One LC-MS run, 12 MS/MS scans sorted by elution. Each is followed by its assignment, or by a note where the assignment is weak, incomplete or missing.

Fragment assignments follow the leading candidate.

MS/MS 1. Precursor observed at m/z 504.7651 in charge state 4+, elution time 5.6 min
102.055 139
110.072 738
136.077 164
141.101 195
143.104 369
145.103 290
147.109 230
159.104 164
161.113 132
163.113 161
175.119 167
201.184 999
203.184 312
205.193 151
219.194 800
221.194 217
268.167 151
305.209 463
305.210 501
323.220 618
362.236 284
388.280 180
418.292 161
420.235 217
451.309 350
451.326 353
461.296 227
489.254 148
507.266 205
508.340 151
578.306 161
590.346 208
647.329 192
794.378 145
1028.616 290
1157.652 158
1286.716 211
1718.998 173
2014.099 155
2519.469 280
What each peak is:
y(1)	451.326
b(1)	420.235
b(2)	507.266
b(3)	578.306
b(5)	794.378
b(2)-H2O	489.254
b(4)-H2O	647.329
E immonium	102.055
whole tag	305.210
Likeliest peptide: (itraq8)-DSASEASSANLNNK(itraq8) (prob. 90%)
Mass error: -3.4 ppm
Matched intensity: 18%
Cleavages seen: 5 of 13
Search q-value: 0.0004

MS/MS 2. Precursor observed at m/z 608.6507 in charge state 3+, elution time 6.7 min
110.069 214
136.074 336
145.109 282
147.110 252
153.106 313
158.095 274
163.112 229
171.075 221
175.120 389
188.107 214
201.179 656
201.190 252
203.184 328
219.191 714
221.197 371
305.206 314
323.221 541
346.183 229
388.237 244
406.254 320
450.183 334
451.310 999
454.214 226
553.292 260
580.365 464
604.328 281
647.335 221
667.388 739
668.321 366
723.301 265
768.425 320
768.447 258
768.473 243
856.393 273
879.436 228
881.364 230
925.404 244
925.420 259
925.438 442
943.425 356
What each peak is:
y(1)	451.310
y(2)	580.365
y(3)	667.388
y(4)	768.447
b(1)	406.254
b(2)	553.292
b(3)	668.321
b(5)	856.393
b(6)	943.425
b(6)-CH4SO	879.436
b(6)-H2O	925.420
Likeliest peptide: (itraq8)-TM(ox)DSTSLTSEK(itraq8) (prob. 99%)
Mass error: -7.7 ppm
Matched intensity: 33%
Cleavages seen: 9 of 10
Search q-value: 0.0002

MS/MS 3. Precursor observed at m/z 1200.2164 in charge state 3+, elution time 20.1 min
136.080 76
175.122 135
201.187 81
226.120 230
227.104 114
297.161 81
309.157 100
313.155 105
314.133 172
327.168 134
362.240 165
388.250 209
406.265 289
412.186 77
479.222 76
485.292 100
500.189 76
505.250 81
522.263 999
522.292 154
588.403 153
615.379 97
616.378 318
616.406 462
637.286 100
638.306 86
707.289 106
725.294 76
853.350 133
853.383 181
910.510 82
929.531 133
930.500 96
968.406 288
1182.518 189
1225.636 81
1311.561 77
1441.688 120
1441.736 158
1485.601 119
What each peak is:
y(1)	175.122
y(4)	522.263
y(5)	637.286
y(7)	853.383
y(8)	968.406
y(10)	1182.518
y(11)	1311.561
b(1)	406.265
b(3)	616.406
b(6)	929.531
b(11)	1441.736
y(4)-NH3	505.250
a(3)	588.403
int PQ	226.120
int PE	227.104
int TPQ-H2O	309.157
int SPQ	313.155
int TPQ	327.168
int PQAD	412.186
Likeliest peptide: (itraq8)-TPIPESPQADTPQTTSGTSSETLDSEDPYSR (prob. 90%)
Mass error: -13.2 ppm
Matched intensity: 62%
Cleavages seen: 11 of 30
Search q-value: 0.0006

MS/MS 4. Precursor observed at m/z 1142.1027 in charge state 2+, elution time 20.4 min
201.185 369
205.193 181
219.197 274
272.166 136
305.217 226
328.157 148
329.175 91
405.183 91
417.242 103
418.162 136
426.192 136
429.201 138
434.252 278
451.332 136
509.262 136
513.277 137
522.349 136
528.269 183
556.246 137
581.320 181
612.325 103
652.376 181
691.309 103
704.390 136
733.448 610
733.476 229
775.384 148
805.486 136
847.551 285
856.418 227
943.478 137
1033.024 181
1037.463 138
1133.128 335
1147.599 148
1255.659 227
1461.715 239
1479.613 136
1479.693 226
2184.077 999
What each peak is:
y(2)	522.349
y(4)	733.448
b(1)	434.252
b(2)	581.320
b(6)	943.478
b(9)	1255.659
Likeliest peptide: (itraq8)-EFAGSFVNVSHAPNAK(itraq8) (prob. 90%)
Mass error: -15.8 ppm
Matched intensity: 19%
Cleavages seen: 6 of 15
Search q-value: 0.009

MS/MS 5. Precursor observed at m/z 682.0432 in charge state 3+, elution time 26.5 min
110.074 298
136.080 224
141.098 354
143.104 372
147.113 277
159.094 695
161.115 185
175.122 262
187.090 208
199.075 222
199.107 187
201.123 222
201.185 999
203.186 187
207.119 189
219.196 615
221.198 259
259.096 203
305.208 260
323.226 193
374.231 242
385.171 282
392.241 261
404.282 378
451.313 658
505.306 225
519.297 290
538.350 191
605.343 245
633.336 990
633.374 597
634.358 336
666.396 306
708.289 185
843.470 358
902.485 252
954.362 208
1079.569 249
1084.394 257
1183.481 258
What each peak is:
y(1)	451.313
y(2)	538.350
y(4)	666.396
b(1)	392.241
b(3)	633.374
b(7)	1079.569
b(6)-CH4SO	902.485
W immonium	159.094
whole tag	305.208
Likeliest peptide: (itraq8)-SIQM(ox)EGLLWGASK(itraq8) (prob. 90%)
Mass error: -10.1 ppm
Matched intensity: 26%
Cleavages seen: 6 of 12
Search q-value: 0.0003

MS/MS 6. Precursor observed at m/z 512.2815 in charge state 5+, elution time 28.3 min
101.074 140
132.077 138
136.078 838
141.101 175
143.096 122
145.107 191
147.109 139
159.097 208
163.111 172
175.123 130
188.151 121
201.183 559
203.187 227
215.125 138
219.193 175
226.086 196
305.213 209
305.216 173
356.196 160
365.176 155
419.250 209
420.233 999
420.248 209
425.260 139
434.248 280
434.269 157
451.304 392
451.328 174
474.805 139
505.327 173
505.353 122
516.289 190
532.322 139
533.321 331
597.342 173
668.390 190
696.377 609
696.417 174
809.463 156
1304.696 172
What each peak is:
y(5) 2+	425.260
y(6) 2+	474.805
y(7) 2+	532.322
b(1)	420.233
b(2)	533.321
b(3)	696.377
b(4)	809.463
y(9)-H2O	1304.696
a(2)	505.327
a(3)	668.390
Y immonium	136.078
Likeliest peptide: (itraq8)-DLYINQAIQMDVAGNRK(itraq8) (prob. 90%)
Mass error: -9.1 ppm
Matched intensity: 41%
Cleavages seen: 7 of 16
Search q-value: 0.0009

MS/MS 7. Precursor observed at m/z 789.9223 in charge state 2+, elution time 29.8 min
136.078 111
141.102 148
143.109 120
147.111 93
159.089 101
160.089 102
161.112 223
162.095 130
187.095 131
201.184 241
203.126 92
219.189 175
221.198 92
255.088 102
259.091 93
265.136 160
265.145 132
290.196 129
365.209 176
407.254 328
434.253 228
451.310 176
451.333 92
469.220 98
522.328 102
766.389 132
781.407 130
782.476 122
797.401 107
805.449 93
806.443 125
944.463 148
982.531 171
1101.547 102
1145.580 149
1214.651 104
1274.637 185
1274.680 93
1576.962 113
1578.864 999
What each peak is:
y(6)	782.476
y(8)	982.531
b(1)	434.253
b(4)	797.401
b(5)	944.463
parent-NH3 2+	781.407
Y immonium	136.078
Likeliest peptide: (itraq8)-EYAEFLHLPR (prob. 90%)
Mass error: -13.2 ppm
Matched intensity: 16%
Cleavages seen: 4 of 9
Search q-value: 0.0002

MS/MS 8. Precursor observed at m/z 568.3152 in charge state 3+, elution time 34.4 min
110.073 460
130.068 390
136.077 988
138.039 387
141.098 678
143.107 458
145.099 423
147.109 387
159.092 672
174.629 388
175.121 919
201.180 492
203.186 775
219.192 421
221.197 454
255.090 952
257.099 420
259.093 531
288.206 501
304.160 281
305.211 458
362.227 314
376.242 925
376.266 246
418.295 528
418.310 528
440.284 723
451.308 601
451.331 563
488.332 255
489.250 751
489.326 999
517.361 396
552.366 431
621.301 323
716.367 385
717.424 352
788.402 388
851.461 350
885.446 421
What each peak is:
y(1)	175.121
y(3)	489.250
y(6)	788.402
y(7)	885.446
b(1)	376.242
b(2)	489.326
b(4)	717.424
W immonium	159.092
whole tag	305.211
Likeliest peptide: (itraq8)-ALIDTPALDWQR (prob. 90%)
Mass error: -7.0 ppm
Matched intensity: 28%
Cleavages seen: 7 of 11
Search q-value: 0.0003

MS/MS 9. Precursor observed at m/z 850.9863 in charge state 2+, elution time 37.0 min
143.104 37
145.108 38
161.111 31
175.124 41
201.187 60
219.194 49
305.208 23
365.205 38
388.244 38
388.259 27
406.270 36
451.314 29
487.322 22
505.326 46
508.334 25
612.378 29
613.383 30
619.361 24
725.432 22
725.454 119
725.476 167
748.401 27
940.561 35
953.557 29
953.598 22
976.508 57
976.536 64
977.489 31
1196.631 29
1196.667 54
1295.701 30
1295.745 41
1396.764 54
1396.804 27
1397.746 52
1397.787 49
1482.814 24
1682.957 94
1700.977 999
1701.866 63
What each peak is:
y(5)	612.378
y(6)	725.476
y(10)	1196.667
y(11)	1295.745
b(2)	505.326
b(3)	619.361
b(4)	748.401
b(6)	976.536
b(2)-H2O	487.322
parent	1700.977
Likeliest peptide: (itraq8)-TVNELDLPILNR (prob. 99%)
Mass error: -11.5 ppm
Matched intensity: 54%
Cleavages seen: 6 of 11
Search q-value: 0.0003

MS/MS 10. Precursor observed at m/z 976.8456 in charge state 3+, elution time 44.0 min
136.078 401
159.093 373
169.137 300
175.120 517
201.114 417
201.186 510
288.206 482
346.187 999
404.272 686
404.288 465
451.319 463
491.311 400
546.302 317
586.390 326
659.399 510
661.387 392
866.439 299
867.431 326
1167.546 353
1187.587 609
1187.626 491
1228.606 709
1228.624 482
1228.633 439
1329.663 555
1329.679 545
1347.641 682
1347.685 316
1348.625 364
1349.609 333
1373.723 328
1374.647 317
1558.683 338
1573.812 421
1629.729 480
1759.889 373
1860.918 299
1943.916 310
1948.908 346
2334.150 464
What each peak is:
y(1)	451.319
b(10)	1558.683
b(11)	1629.729
b(14)-H2O	1948.908
Y immonium	136.078
Likeliest peptide: (itraq8)-RYTDDMELDDAVHTAILTLK(itraq8) (prob. 60%)

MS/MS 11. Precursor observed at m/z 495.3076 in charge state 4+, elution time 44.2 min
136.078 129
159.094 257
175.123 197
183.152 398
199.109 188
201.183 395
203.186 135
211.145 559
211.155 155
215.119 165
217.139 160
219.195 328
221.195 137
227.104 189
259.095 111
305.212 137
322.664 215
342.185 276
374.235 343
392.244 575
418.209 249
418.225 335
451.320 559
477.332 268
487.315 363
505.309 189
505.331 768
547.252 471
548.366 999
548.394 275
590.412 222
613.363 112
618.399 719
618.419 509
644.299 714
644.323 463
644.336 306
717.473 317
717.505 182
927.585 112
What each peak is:
y(1)	451.320
y(2)	548.366
b(1)	392.244
b(2)	505.331
b(3)	618.419
b(4)	717.473
b(2)-H2O	487.315
a(2)	477.332
a(3)	590.412
int PLM	342.185
whole tag	305.212
Likeliest peptide: (itraq8)-SLIVPLMLSATPK(itraq8) (prob. 99%)
Mass error: -7.3 ppm
Matched intensity: 38%
Cleavages seen: 6 of 12
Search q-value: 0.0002

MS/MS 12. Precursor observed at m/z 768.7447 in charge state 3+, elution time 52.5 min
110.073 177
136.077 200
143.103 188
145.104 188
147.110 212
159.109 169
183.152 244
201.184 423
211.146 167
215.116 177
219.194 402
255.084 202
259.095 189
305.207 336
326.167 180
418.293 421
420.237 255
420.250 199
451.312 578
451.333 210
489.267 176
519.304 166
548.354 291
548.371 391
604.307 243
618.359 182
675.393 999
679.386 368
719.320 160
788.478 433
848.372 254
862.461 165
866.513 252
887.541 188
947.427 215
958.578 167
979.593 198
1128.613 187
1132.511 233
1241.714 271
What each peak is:
y(4)	489.267
y(5)	604.307
y(6)	719.320
y(7)	848.372
y(8)	947.427
y(10)	1132.511
b(1)	420.237
b(2)	519.304
b(4)	675.393
b(5)	788.478
b(6)	887.541
b(7)	958.578
Likeliest peptide: (itraq8)-DVVGIVATLGQVEDDNLSR (prob. 99%)
Mass error: -6.6 ppm
Matched intensity: 33%
Cleavages seen: 12 of 18
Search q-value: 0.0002

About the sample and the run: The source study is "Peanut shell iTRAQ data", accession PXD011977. The sample was obtained from Arachis hypogaea. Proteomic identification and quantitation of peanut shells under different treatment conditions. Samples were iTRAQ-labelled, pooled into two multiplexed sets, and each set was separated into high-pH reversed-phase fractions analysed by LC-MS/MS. iTRAQ-labelled peptides pooled, fractionated by high-pH (pH 9.8) reversed-phase HPLC on a Prominence system, fractions analysed on a TripleTOF 5600. Digestion: trypsin. The instrument used was TripleTOF 5600.